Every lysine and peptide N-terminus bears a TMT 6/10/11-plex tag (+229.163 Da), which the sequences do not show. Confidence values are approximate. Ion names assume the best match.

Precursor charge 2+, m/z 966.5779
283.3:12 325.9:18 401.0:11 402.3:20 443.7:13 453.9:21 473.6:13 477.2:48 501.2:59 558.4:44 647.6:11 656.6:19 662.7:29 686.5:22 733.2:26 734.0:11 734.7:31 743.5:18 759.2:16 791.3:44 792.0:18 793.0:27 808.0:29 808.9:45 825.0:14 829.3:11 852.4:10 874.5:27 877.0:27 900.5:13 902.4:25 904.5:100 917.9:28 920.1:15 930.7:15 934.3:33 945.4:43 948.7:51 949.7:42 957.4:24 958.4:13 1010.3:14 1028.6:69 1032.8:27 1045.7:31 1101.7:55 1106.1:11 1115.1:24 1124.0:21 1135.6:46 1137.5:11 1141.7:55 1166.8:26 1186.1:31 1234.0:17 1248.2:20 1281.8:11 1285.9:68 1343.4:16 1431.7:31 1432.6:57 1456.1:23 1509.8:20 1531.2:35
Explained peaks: 477.2 = y2 +TK, 647.6 = y4 +GI, 734.7 = y5 +S, 791.3 = y6 +G, 904.5 = y7 +I, 1032.8 = y8 +Q, 1431.7 = y12, 1531.2 = y13 +V, 402.3 = b2 +TA, 501.2 = b3 +V, 558.4 = b4 +G, 686.5 = b5 +Q, 900.5 = b7 +TI, 1028.6 = b8 +Q, 1141.7 = b9 +I, 1285.9 = b11 +GS, 957.4 = precursor-H2O²⁺
Candidates, best first:
  TAVGQTIQIGSGITK [secure, 99%]
PTMs: only the fixed ones
Mass error: -2.3 ppm
Share of listed intensity explained: 39%
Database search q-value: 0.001
Neutral mass: 1931.141 Da

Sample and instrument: Digested with trypsin. Run on Orbitrap Fusion Lumos, fragmented with CID. Fragment masses are of low resolution, good to about 0.5 m/z.